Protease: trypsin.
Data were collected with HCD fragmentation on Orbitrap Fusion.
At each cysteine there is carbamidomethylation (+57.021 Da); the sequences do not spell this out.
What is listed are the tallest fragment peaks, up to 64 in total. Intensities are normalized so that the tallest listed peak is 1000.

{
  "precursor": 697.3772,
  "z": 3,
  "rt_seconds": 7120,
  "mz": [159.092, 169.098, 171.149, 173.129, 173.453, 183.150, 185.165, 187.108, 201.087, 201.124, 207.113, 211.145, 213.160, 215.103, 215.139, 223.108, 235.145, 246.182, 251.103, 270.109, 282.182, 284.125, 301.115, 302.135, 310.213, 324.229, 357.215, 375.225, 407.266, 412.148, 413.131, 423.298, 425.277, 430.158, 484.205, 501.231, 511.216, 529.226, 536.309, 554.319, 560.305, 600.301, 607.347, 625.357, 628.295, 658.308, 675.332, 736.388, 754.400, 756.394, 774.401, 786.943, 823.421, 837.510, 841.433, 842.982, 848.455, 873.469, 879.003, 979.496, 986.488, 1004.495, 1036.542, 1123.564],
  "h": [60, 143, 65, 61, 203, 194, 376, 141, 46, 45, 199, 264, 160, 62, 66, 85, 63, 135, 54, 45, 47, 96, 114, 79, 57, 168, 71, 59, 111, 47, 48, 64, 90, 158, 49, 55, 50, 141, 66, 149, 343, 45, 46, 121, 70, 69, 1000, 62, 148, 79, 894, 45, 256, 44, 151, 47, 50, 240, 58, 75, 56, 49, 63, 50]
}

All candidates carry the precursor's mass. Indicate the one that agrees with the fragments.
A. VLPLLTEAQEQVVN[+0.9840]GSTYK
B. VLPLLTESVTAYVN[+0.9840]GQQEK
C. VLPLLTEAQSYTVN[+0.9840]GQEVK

C, i.e. VLPLLTEAQSYTVN[+0.9840]GQEVK. Ion types: b and y; matched: 4 for A, 3 for B and 9 for C.

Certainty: almost certain, 99%
Fragment assignments: 246.182: y2 | 375.225: y3 | 560.305: y5 | 675.332: y6 | 774.401: y7 | 213.160: b2 | 310.213: b3 | 423.298: b4 | 837.510: b8 | 357.215: y3-H2O | 658.308: y6-NH3 | 756.394: y7-H2O | 185.165: a2 | 173.129: int. TV-CO | 183.150: int. LP-CO | 187.108: int. VN[+0.9840]-CO | 201.087: int. EA | 201.124: int. TV | 211.145: int. LP | 215.103: int. VN[+0.9840] | 215.139: int. LT | 223.108: int. SY-CO | 251.103: int. SY | 284.125: int. TEA-H2O | 301.115: int. N[+0.9840]GQ | 302.135: int. TEA | 324.229: int. LPL | 425.277: int. PLLT | 430.158: int. N[+0.9840]GQE | 554.319: int. PLLTE | 625.357: int. PLLTEA